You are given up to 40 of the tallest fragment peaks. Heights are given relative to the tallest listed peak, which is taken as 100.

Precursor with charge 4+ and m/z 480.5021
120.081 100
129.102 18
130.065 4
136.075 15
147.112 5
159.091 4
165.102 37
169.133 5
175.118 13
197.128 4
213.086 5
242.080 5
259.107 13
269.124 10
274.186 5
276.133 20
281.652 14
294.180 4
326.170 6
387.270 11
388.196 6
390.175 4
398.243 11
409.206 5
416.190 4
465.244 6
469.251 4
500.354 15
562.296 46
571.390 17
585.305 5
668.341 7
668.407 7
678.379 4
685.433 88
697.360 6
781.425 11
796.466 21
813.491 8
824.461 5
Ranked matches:
1. VQFKWYVDGVEVHNAK, probability 25%
Neutral mass: 1917.979 Da
Assigned peaks: 120.081 is immonium F; 129.102 is y1-H2O; 136.075 is immonium Y; 147.112 is y1; 159.091 is immonium W; 465.244 is internal VEVH; 469.251 is y4; 697.360 is y6

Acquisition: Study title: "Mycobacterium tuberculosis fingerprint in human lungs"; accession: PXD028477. The study's record names Homo sapiens and Mycobacterium tuberculosis H37Rv. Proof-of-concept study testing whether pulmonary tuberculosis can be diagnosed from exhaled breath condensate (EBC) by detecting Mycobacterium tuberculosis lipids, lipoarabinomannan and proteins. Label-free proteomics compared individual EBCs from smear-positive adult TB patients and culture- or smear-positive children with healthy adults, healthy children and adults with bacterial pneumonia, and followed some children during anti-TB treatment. Experimental condition: material: exhaled breath condensate; extract: total protein, trypsin digest. Protease: trypsin. Measurements were performed with Q Exactive HF-X as the instrument.